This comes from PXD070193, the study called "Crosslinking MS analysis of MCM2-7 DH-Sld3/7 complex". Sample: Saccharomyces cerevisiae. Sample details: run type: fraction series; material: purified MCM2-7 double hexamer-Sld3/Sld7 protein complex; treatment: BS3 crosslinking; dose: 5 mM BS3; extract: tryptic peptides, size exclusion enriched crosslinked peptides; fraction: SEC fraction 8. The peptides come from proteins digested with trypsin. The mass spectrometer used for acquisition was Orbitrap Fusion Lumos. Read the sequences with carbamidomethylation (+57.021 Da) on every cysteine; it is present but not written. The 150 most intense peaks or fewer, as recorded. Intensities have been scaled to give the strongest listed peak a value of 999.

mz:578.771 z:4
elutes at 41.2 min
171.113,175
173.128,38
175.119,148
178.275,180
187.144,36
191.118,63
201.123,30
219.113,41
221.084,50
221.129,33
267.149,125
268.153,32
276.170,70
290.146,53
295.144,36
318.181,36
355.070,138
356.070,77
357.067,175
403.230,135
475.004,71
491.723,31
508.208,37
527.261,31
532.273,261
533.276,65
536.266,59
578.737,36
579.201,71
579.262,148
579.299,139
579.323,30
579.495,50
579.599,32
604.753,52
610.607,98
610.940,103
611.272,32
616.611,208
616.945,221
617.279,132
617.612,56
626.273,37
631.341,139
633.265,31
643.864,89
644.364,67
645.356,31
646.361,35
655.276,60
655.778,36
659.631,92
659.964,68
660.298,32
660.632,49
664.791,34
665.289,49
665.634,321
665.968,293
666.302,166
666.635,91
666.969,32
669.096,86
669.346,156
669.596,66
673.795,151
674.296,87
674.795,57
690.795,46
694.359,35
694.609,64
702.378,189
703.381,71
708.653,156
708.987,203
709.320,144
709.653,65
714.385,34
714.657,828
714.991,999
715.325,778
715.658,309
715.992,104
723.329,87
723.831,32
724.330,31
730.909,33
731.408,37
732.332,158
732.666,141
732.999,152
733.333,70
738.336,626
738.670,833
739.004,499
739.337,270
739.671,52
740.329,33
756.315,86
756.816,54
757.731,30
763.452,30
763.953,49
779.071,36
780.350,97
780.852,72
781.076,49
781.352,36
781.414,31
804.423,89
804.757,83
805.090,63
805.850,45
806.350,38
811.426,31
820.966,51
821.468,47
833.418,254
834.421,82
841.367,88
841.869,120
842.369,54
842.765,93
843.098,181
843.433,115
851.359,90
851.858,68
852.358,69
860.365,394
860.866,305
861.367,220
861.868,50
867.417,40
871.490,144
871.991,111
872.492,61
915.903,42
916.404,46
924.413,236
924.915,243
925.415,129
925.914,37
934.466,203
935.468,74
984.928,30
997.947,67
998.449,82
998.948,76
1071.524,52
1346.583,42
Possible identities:
- VAFFKCNVCDHTMAVEIDR (99%)
Chemical formula: C99H154N28O30S3
Calculated monoisotopic mass: 2311.0548 Da
Bonds covered: 17 of 18
From protein: DNA replication licensing factor MCM4 (MCM4, P30665)
Location: 344-362
Precursor neutral mass: 2311.055 Da
Residues whose order the peaks leave open: C9-D10
Marked peaks:
171.113  b2+
175.119  y1+
191.118  AF-CO internal
219.113  AF internal
267.149  FF-CO internal
268.153  FF-CO internal isotope
276.170  FK internal
290.146  y2+
295.144  FF internal
318.181  b3+
403.230  y3+
527.261  y9-H2O++
532.273  y4+
533.276  y4+ isotope
536.266  y9++
616.611  y15+++
616.945  y15+++ isotope
617.279  y15+++ 2nd isotope
617.612  y15+++ 3rd isotope
631.341  y5+
664.791  y11-H2O++
665.289  y11-H2O++ isotope
665.634  y16+++
665.968  y16+++ isotope
666.302  y16+++ 2nd isotope
666.635  y16+++ 3rd isotope
673.795  y11++
674.296  y11++ isotope
674.795  y11++ 2nd isotope
702.378  y6+
703.381  y6+ isotope
714.657  y17+++
714.991  y17+++ isotope
715.325  y17+++ 2nd isotope
715.658  y17+++ 3rd isotope
723.329  y12++
723.831  y12++ isotope
724.330  y12++ 2nd isotope
738.336  y18+++
738.670  y18+++ isotope
739.004  y18+++ 2nd isotope
739.337  y18+++ 3rd isotope
740.329  b12++
780.350  y13++
780.852  y13++ isotope
781.352  y13++ 2nd isotope
805.850  b13++
806.350  b13++ isotope
833.418  y7+
834.421  y7+ isotope
841.367  b14++
841.869  b14++ isotope
842.369  b14++ 2nd isotope
851.359  y14-H2O++
851.858  y14-H2O++ isotope
852.358  y14-H2O++ 2nd isotope
860.365  y14++
860.866  y14++ isotope
861.367  y14++ 2nd isotope
861.868  y14++ 3rd isotope
867.417  b7+
915.903  y15-NH3++
916.404  y15-NH3++ isotope
924.413  y15++
924.915  y15++ isotope
925.415  y15++ 2nd isotope
925.914  y15++ 3rd isotope
934.466  y8+
935.468  y8+ isotope
997.947  y16++
998.449  y16++ isotope
998.948  y16++ 2nd isotope
1071.524  y9+
1346.583  y11+